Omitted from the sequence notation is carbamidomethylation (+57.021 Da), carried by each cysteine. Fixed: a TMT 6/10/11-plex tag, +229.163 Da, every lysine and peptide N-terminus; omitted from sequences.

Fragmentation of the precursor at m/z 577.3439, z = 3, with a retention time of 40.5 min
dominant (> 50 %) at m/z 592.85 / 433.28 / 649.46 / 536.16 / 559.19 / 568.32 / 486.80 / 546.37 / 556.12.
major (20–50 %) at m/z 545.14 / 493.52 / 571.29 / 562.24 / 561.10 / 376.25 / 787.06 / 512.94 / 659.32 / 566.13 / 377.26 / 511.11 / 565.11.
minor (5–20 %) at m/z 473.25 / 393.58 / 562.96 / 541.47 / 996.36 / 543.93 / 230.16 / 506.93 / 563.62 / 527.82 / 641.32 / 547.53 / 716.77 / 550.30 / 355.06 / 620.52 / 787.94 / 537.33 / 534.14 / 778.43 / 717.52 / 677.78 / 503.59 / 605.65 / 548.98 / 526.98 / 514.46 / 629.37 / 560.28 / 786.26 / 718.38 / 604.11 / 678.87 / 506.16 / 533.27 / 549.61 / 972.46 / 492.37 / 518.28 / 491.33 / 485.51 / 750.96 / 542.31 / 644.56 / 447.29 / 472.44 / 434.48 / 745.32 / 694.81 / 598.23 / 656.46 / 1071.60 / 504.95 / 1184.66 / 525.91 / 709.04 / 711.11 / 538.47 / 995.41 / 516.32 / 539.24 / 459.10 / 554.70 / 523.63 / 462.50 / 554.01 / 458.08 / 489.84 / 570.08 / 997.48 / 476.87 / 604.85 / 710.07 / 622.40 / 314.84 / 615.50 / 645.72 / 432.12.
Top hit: RPSSEGEVLLGK (confidence 99%)
Modified residues: only the fixed ones | Monoisotopic mass: 1729.0140 Da | Mass error: -2.4 ppm | Intensity explained: 35% | Bonds covered: 6 of 11 | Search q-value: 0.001 | Measured neutral mass: 1729.010 Da | Residues the ladder does not order: R1-E5, G6-E7
Ions assigned:
376.25 y1
433.28 y2
546.37 y3
659.32 y4
786.26 b5
972.46 b7
486.80 b7^2+
1071.60 b8
536.16 b8^2+
1184.66 b9
592.85 b9^2+
649.46 b10^2+
677.78 b11^2+
615.50 y10-H2O^2+
571.29 p-H2O^3+
434.48 y2 13C
547.53 y3 13C

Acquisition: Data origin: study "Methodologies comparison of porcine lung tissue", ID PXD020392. The specimen is from Sus scrofa domesticus. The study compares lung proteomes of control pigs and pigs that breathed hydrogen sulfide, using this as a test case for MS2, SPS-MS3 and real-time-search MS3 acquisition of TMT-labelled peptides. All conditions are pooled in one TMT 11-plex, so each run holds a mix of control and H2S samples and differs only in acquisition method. Sample conditions: material: lung tissue; tmt mix: control and hydrogen sulfide inhalation lung samples; fraction: fraction 4. Enzymatic digestion was performed using trypsin. Acquired on Orbitrap Fusion Lumos with CID. Fragment masses are of low resolution, good to about 0.5 m/z.